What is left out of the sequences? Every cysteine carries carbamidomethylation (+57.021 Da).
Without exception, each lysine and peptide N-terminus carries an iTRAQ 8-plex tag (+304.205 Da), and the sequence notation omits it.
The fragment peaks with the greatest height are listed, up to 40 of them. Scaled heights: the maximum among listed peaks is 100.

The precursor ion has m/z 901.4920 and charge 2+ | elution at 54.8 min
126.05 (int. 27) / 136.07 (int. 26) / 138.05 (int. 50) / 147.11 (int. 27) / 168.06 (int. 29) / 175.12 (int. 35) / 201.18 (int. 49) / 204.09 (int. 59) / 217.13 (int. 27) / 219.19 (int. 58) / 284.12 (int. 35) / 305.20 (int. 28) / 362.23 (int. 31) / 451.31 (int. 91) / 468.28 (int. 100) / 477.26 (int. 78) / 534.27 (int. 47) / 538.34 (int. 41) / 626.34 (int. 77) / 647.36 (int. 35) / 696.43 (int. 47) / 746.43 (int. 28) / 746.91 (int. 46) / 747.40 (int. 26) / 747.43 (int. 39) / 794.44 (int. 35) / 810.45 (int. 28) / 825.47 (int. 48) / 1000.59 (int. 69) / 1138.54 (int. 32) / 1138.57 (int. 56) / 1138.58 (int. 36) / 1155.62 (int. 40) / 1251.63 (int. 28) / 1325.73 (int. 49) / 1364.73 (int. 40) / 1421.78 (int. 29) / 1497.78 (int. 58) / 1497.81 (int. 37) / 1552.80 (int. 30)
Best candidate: GDGIFPIEYALFR
ID confidence: secure, 99%
Formula: C79[13C]7H128N19[15N]O22
Error: -1.3 ppm
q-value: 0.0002
Observed mass: 1800.969 Da
Annotation:
y1 175.12
y9 1155.62
y11 1325.73
b1 362.23
b2 477.26
b3 534.27
b4 647.36
b5 794.44
y9-NH3 1138.58
y10-NH3^2+ 626.34
immonium Y 136.07

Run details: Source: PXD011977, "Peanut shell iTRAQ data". Sample species: Arachis hypogaea. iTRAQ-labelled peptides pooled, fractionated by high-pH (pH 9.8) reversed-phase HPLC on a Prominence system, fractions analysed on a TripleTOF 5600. Recorded for this sample: run type: fraction series; material: shell; extract: high-pH reversed-phase peptide fraction; itraq channels: mixed treatment conditions. Enzymatic digestion was performed using trypsin. Instrument used: TripleTOF 5600.